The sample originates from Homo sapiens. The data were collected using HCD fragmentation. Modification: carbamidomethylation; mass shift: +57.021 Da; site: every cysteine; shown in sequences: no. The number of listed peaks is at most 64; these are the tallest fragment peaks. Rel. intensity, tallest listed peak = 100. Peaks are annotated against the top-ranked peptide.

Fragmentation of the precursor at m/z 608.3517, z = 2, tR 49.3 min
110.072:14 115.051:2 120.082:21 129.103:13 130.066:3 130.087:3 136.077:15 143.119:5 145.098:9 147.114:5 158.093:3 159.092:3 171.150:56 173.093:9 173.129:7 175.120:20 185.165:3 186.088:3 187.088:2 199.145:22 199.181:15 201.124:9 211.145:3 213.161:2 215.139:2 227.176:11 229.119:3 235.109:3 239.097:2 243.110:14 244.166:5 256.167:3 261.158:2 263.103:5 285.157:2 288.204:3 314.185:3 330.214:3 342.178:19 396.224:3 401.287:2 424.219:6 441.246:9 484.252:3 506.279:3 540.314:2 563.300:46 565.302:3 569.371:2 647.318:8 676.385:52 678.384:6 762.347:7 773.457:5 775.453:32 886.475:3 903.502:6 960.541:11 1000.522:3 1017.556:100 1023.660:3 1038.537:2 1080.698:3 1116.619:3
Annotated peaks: 175.120 -> y_1 +R | 288.204 -> y_2 +L | 506.279 -> y_4 +SM | 563.300 -> y_5 +G | 676.385 -> y_6 +I | 775.453 -> y_7 +V | 960.541 -> y_9 +GQ | 1017.556 -> y_10 +G | 1116.619 -> y_11 +V | 199.145 -> b_2 +VV | 256.167 -> b_3 +G | 441.246 -> b_5 +GQ | 540.314 -> b_6 +V | 158.093 -> y_1-NH3 | 1000.522 -> y_10-NH3 | 424.219 -> b_5-NH3 | 171.150 -> a_2 | 115.051 -> int(GG) | 185.165 -> int(VI-CO) | 186.088 -> int(GQ) | 213.161 -> int(VI) | 243.110 -> int(GGQ) | 285.157 -> int(GQV) | 342.178 -> int(VGGQ)
Call: VVGGQVIGSMLR, 0.99
Modifications: none
Theoretical neutral mass: 1214.6805 Da
Explained intensity: 64%
Bonds covered: 9 of 11
Measured neutral mass: 1214.689 Da
Order not fixed by the main ion series: G4-Q5, S9-M10